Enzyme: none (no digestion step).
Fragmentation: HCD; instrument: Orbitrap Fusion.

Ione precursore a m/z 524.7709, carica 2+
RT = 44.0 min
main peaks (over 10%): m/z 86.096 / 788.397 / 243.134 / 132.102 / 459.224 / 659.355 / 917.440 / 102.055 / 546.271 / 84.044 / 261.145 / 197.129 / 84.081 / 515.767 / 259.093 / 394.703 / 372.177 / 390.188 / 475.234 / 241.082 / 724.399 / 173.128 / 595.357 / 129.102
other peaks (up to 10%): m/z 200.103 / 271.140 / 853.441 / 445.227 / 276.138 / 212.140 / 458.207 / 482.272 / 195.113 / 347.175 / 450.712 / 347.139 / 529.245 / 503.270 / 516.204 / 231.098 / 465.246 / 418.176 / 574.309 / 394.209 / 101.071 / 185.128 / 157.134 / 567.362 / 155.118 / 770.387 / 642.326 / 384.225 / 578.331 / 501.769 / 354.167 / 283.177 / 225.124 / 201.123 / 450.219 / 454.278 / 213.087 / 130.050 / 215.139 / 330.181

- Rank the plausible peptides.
  KM(ox)AQALEEL
Est. probability: 99%

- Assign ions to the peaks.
  imm(E-18)	84.044
imm(K-17)	84.081
imm(L/I)	86.096
imm(Q)	101.071
imm(E)	102.055
y(1)	132.102
int. AL-28	157.134
int. AL	185.128
int. AQ	200.103
b(2)-64	212.140
int. EE-28	231.098
int. EE-18	241.082
y(2)-18	243.134
int. EE	259.093
y(2)	261.145
int. AQA	271.140
b(2)	276.138
b(3)-64	283.177
b(6)(2+)	330.181
int. M(ox)AQ	347.139
b(3)	347.175
y(3)-18	372.177
int. AQAL	384.225
y(3)	390.188
b(7)(2+)	394.703
int. M(ox)AQA	418.176
b(8)-18(2+)	450.219
b(8)-17(2+)	450.712
b(4)-17	458.207
b(8)(2+)	459.224
b(4)	475.234
b(5)-64	482.272
y(4)	503.270
precursor-18(2+)	515.767
b(5)-17	529.245
b(5)	546.271
y(5)	574.309
b(6)-64	595.357
b(6)-17	642.326
b(6)	659.355
b(7)-64	724.399
b(7)-18	770.387
b(7)	788.397
b(8)-64	853.441
b(8)	917.440

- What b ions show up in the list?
  b2, b3, b4, b5, b6, b7 and b8.

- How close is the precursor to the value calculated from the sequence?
  The theoretical m/z is 524.7708, which gives an error of +0.2 ppm.

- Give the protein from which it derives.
  Lamin-B2 (LMNB2, Q03252), residues 255 to 263.